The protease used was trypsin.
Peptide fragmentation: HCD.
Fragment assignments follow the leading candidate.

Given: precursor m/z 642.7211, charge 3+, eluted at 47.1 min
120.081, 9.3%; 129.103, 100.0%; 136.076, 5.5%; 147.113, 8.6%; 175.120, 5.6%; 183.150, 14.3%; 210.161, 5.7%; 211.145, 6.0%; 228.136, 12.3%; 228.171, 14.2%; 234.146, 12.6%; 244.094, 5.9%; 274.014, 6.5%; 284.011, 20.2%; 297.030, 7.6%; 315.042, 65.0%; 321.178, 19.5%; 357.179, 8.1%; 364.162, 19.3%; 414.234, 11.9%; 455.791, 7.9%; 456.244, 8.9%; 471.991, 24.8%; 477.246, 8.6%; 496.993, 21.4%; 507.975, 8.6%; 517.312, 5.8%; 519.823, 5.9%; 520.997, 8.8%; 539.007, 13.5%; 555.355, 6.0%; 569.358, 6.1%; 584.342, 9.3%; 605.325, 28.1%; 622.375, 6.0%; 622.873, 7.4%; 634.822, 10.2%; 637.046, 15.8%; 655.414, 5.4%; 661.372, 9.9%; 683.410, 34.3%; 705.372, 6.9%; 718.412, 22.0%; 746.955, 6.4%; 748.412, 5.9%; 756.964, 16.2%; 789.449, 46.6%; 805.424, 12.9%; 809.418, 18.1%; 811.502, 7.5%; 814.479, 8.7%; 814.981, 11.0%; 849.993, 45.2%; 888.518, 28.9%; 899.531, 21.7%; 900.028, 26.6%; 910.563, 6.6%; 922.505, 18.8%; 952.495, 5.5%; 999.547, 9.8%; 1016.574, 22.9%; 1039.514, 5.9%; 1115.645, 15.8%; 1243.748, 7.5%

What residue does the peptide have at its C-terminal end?
Residue: lysine (K).

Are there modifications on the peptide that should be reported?
No, there is none to report.

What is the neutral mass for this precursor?
That works out to 1925.141 Da: (m/z − 1.00728) × 3.

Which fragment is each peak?
129.10 -> y1-H2O+, 789.45 -> y8+, 849.99 -> y17++, 683.41 -> b7+, 888.52 -> y9+, 605.33 -> y6+, 900.03 -> y18++ M+1, 1016.57 -> y10+, 718.41 -> y7+, 899.53 -> y18++, 321.18 -> y3+, 756.96 -> y15++, 1115.65 -> y11+, 637.05 -> parent-NH3+++, 228.17 -> b2+, 234.15 -> y2+, 228.14 -> internal-VQ, 414.23 -> b4+, 814.98 -> y16++ M+1, 999.55 -> y10-NH3+, 584.34 -> b6+, 814.48 -> y16++, 147.11 -> y1+, 357.18 -> internal-ADGL, 455.79 -> b9++, 1243.75 -> y12+, 811.50 -> b8+, 622.87 -> y12++ M+1, 910.56 -> b9+, 746.96 -> b15++, 569.36 -> b11++, 622.38 -> y12++, 211.15 -> b2-NH3+, 519.82 -> b10++, 244.09 -> internal-ADG, 210.16 -> b2-H2O+, 655.41 -> a7+

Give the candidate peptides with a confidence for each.
1. KVADGLVKVQVALGNISSK, almost certain

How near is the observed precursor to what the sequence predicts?
A theoretical m/z of 642.7176 puts the error at +5.5 ppm.

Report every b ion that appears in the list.
b2, b4, b6, b7, b8, b9, b10, b11 and b15.